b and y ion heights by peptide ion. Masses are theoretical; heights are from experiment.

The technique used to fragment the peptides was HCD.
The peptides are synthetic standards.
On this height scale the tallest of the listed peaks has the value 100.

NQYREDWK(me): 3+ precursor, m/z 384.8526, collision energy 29
161.128|35[y_1+] 243.109|4[b_2+] 347.208|100[y_2+] 374.193|42[y_5++]
455.725|47[y_6++] 462.235|12[y_3+] 519.754|12[y_7++] 591.277|5[y_4+]

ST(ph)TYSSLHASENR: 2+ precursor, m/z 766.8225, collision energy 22
175.119|4[y_1+] 289.162|29[y_2+] 500.744|8[y_9++] 505.237|28[y_4+]
533.164|8[b_4+] 576.274|49[y_5+] 582.276|27[y_10++] 620.196|6[b_5+]
632.799|100[y_11++] 713.333|63[y_6+] 826.417|17[y_7+] 913.449|17[y_8+]
957.371|20[b_8+] 1000.481|32[y_9+] 1028.408|12[b_9+] 1163.544|14[y_10+]
1244.483|12[b_11+]

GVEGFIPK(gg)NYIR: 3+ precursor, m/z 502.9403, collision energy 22
157.097|25[b_2+] 175.119|2[y_1+] 286.140|5[b_3+] 288.203|2[y_2+]
343.161|1[b_4+] 404.227|3[y_5++] 451.266|5[y_3+] 452.754|100[y_6++]
490.230|6[b_5+] 509.296|14[y_7++] 565.309|9[y_4+] 582.830|3[y_8++]
603.314|8[b_6+] 611.341|17[y_9++] 666.851|11[b_11++] 675.862|54[y_10++]
807.447|1[y_5+] 904.500|35[y_6+] 1017.584|2[y_7+]

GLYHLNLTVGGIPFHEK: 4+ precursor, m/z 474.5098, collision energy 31
147.113|3[y_1+] 171.113|7[b_2+] 276.155|5[y_2+] 328.515|1[y_9+++]
329.171|56[y_5++] 349.685|2[b_6++] 385.713|2[y_6++] 406.227|2[b_7++]
413.214|27[y_3+] 414.224|10[y_7++] 442.735|13[y_8++] 456.751|5[b_8++]
471.235|7[b_4+] 492.269|5[y_9++] 560.283|13[y_4+] 584.319|8[b_5+]
613.337|2[y_16+++] 657.336|100[y_5+] 698.362|22[b_6+] 770.420|2[y_6+]
811.446|11[b_7+] 827.441|4[y_7+] 884.462|21[y_8+] 912.494|4[b_8+]
983.531|2[y_9+] 1125.605|1[b_11+]

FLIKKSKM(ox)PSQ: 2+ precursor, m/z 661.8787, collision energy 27
147.076|20[y_1+] 234.108|12[y_2+] 261.160|87[b_2+] 331.161|100[y_3+]
374.244|20[b_3+] 475.260|32[y_8++] 478.197|16[y_4+] 496.802|4[b_8++]
502.339|8[b_4+] 531.802|76[y_9++] 545.328|11[b_9++] 588.344|19[y_10++]
588.844|81[b_10++] 606.292|8[y_5+] 693.324|42[y_6+] 717.466|10[b_6+]
821.419|61[y_7+] 845.561|17[b_7+] 949.514|39[y_8+] 992.596|33[b_8+]
1062.598|19[y_9+]

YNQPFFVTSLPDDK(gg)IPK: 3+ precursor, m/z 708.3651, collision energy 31
147.113|5[y_1+] 244.166|49[y_2+] 278.114|41[b_2+] 357.250|4[y_3+]
406.172|23[b_3+] 463.751|84[y_7++] 503.225|7[b_4+] 520.293|6[y_8++]
599.388|9[y_4+] 614.333|2[y_10++] 650.293|8[b_5+] 714.414|9[y_5+]
797.362|22[b_6+] 829.441|8[y_6+] 859.462|7[y_14++] 896.430|9[b_7+]
923.491|1[y_15++] 926.494|100[y_7+] 997.478|1[b_8+] 1039.578|6[y_8+]
1084.510|3[b_9+] 1126.610|10[y_9+] 1227.658|12[y_10+] 1326.726|3[y_11+]
1473.795|2[y_12+]

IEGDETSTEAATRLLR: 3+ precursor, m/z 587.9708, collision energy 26
243.134|15[b_2+] 300.155|1[b_3+] 559.320|5[y_10++] 609.844|8[y_11++]
674.365|9[y_12++] 731.878|4[y_13++] 760.389|100[y_14++] 824.910|41[y_15++]

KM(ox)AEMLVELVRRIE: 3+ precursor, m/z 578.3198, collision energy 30
393.253|10[y_6++] 629.371|10[y_10++] 693.892|10[y_11++] 729.411|100[y_12++]
802.929|80[y_13++]

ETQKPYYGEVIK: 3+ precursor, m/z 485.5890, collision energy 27
147.113|10[y_1+] 231.098|2[b_2+] 260.197|11[y_2+] 273.168|3[y_5++]
354.700|17[y_6++] 359.265|11[y_3+] 484.758|21[y_8++] 488.308|10[y_4+]
545.329|100[y_5+] 548.805|39[y_9++] 612.835|6[y_10++] 663.359|5[y_11++]
708.393|41[y_6+] 747.367|1[b_6+] 871.456|5[y_7+] 968.509|14[y_8+]

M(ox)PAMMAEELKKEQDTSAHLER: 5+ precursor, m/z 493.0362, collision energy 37
175.119|61[y_1+] 277.656|66[y_4++] 304.162|42[y_2+] 313.174|16[y_5++]
316.133|62[b_3+] 356.690|18[y_6++] 407.214|36[y_7++] 417.246|100[y_3+]
438.553|6[y_11+++] 447.173|86[b_4+] 464.728|6[y_8++] 481.251|18[y_12+++]
518.946|6[y_13+++] 528.757|7[y_9++] 554.305|92[y_4+] 561.960|6[y_14+++]
578.214|15[b_5+] 593.278|19[y_10++] 625.342|56[y_5+] 628.653|23[y_16+++]
657.326|50[y_11++] 672.334|6[y_17+++] 712.374|70[y_6+] 721.373|36[y_12++]
777.915|7[y_13++] 813.421|51[y_7+] 906.958|13[y_15++] 928.448|43[y_8+]
942.477|19[y_16++] 1056.507|28[y_9+] 1185.549|30[y_10+] 1313.644|13[y_11+]

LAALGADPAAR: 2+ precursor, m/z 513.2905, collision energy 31
175.119|3[y_1+] 185.128|59[b_2+] 256.166|59[b_3+] 369.250|3[b_4+]
385.711|7[y_8++] 414.246|78[y_4+] 421.230|1[y_9++] 426.271|1[b_5+]
529.273|10[y_5+] 600.310|12[y_6+] 657.331|100[y_7+] 770.416|31[y_8+]
841.453|31[y_9+] 912.490|9[y_10+]

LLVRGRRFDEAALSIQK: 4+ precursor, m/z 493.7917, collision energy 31
147.113|78[y_1+] 227.175|8[b_2+] 275.171|16[y_2+] 348.237|7[b_6++]
371.893|100[b_9+++] 388.255|6[y_3+] 414.907|23[b_10+++] 426.288|5[b_7++]
438.586|23[b_11+++] 462.265|54[b_12+++] 475.287|21[y_4+] 499.822|1[b_8++]
499.960|46[b_13+++] 528.970|79[b_14+++] 557.336|31[b_9++] 566.665|5[b_15+++]
582.664|2[y_15+++] 588.372|7[y_5+] 609.351|8[b_16+++] 620.359|2[y_16+++]
621.857|5[b_10++] 657.375|14[b_11++] 692.894|54[b_12++] 730.446|2[y_7+]
749.436|26[b_13++] 792.952|22[b_14++] 849.494|9[b_15++] 859.488|5[y_8+]